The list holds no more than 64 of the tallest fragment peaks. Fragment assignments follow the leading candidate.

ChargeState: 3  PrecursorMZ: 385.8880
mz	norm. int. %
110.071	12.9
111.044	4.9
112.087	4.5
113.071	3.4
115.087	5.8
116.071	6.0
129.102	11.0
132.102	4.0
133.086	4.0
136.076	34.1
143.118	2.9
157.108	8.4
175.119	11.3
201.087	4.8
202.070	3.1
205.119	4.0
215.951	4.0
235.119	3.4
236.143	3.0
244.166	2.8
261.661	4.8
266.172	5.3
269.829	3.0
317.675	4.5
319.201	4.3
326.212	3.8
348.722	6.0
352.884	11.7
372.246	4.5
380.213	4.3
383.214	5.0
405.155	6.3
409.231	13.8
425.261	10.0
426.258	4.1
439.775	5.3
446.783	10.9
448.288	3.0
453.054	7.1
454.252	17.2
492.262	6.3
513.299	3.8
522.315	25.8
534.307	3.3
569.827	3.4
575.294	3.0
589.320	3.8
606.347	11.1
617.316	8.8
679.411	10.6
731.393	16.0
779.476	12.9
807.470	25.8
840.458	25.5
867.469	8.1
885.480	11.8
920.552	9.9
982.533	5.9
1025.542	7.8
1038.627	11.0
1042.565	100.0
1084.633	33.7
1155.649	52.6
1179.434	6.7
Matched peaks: {"132.102": "y(1)", "425.261": "y(3)", "522.315": "y(4)", "261.661": "y(4)^2", "157.108": "b(2)^2", "236.143": "b(4)^2", "317.675": "b(5)^2", "731.393": "b(6)", "383.214": "b(3)-17", "454.252": "b(4)-17", "617.316": "b(5)-17", "372.246": "a(3)", "380.213": "prec-17^3", "1155.649": "prec", "110.071": "imm. H", "112.087": "imm. R-17", "136.076": "imm. Y"}
Best match: RRSAYPHRL (99%)
PTMs: none | Elemental formula: C50H82N20O12 | Calculated mass: 1154.6421 Da | Cleavages seen: 5 of 8 | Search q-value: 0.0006 | Source protein: Regulation of nuclear pre-mRNA domain-containing protein 2 (RPRD2, Q5VT52) | Organism: Homo sapiens | Neutral mass: 1154.642 Da | Residues whose order the peaks leave open: S3-A4, H7-R8

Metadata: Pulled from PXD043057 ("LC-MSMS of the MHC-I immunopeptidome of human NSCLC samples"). The sample was obtained from Homo sapiens. Experimental condition: material: lung tumor tissue; clinical group: non-small cell lung carcinoma; extract: MHC class I immunoprecipitation (W6/32), eluted peptides. No protease step here; the peptides were measured undigested. The experiment used orbitrap as its mass spectrometer.